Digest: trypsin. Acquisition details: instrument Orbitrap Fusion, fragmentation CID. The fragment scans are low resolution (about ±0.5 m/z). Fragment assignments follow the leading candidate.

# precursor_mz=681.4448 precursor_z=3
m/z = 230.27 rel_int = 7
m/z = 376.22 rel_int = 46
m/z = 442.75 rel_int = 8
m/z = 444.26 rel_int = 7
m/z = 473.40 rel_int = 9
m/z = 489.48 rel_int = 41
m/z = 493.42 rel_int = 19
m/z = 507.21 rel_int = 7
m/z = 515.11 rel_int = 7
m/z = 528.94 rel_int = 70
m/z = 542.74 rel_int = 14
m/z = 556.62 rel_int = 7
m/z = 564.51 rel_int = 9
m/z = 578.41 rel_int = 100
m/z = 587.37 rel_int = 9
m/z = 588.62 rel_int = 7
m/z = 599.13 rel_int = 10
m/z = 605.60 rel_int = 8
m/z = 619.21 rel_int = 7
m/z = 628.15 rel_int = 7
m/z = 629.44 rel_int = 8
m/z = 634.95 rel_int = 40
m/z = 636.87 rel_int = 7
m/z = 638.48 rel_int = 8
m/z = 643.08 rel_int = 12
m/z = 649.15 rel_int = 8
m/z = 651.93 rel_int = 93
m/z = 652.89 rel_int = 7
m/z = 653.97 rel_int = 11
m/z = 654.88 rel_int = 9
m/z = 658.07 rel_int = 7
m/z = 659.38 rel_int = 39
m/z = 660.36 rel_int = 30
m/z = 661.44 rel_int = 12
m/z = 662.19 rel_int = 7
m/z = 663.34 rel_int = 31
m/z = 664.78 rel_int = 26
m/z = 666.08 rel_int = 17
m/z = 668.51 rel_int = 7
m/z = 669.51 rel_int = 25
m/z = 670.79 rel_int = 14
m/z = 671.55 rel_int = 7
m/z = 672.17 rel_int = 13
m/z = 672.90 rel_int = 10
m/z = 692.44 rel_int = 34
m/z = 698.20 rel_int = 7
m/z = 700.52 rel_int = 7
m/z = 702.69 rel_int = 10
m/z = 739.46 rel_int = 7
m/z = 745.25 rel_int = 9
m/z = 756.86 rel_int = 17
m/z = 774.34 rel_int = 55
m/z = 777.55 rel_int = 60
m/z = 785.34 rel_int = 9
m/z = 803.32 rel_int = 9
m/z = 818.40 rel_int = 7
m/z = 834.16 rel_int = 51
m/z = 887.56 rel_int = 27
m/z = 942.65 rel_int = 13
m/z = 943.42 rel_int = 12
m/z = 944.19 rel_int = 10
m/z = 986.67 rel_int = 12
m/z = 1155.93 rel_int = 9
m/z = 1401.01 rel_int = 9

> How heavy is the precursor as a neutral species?
It comes to 2041.313 Da, via (m/z − 1.00728) × 3.

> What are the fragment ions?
{"376.22": "y1", "489.48": "y2", "659.38": "y3", "774.34": "y4", "887.56": "y5", "444.26": "y5^2+", "986.67": "y6", "636.87": "y9^2+", "587.37": "b1", "442.75": "b4^2+", "493.42": "b5^2+", "528.94": "b6^2+", "578.41": "b7^2+", "634.95": "b8^2+", "692.44": "b9^2+", "777.55": "b10^2+", "834.16": "b11^2+"}

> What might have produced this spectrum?
[TMT6plex]-K[TMT6plex]PSLTAVIDK[Acetyl]LK[TMT6plex]
Reliability: 99%
Could also be: none

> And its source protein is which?
Mediator of RNA polymerase II transcription subunit 1 (MED1, Q15648), residues 1300 to 1311.